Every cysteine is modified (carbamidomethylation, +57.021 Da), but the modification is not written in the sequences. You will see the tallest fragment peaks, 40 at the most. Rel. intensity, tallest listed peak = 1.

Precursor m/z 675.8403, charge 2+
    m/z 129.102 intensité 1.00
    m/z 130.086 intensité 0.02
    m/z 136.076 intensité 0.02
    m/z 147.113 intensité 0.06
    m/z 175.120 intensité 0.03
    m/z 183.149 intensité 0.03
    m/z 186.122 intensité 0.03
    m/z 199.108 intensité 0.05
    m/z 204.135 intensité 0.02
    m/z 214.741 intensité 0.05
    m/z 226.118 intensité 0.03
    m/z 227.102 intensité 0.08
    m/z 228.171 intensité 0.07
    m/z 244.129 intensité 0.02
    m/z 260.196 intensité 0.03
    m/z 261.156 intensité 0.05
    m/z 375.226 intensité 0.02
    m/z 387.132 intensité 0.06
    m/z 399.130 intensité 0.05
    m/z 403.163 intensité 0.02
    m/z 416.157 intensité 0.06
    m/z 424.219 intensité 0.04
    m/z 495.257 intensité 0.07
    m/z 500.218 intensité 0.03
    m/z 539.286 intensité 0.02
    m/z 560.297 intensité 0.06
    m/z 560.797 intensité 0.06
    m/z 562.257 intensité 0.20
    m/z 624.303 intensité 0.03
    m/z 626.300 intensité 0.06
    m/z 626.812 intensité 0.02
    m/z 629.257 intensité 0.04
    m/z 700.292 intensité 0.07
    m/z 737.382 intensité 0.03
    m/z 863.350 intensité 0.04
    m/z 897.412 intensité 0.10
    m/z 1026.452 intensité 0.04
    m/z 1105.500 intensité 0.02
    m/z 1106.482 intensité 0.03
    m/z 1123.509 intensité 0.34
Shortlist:
* VKPECLEAYNK	0.99
Formula: C59H95N15O19S | Calculated mass: 1349.6649 Da | Precursor mass error: +0.8 ppm | Cleavages seen: 10 of 10 | Source protein: Protein NipSnap homolog 2 (NIPSNAP2, O75323) | Observed mass: 1349.666 Da | Cleavage: one end was not made by the enzyme | Residues the ladder does not order: none
Matched peaks: 129.102 y1-H2O, 130.086 y1-NH3, 136.076 Imm-Y, 147.113 y1, 228.171 b2, 244.129 y2-NH3, 261.156 y2, 387.132 internal-PEC, 403.163 internal-ECL, 424.219 y3, 495.257 y4, 500.218 internal-PECL, 562.257 y9^2, 624.303 y5, 626.300 y10^2, 629.257 internal-PECLE, 700.292 internal-PECLEA, 737.382 y6, 897.412 y7, 1026.452 y8, 1105.500 y9-H2O, 1106.482 y9-NH3, 1123.509 y9

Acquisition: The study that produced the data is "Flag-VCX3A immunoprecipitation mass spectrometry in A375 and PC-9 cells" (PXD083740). The sample comes from Homo sapiens. The study identifies proteins associated with VCX3A in the nuclei of A375 melanoma and PC-9 lung adenocarcinoma cells. Cells carrying a doxycycline-inducible 3xFlag-VCX3A construct were grown with or without doxycycline, and the uninduced samples served as matched anti-Flag immunoprecipitation controls. Nuclear extracts by sequential fractionation, anti-Flag immunoprecipitation with Protein A/G beads, acid elution, trypsin digestion; label-free DDA LC-MS/MS on Q Exactive HF Orbitrap. Sample details: material: nuclear extract; genotype: doxycycline-inducible 3xFlag-VCX3A; extract: anti-Flag immunoprecipitate. Proteins were cut into peptides with trypsin. Acquired on Q Exactive HF with HCD.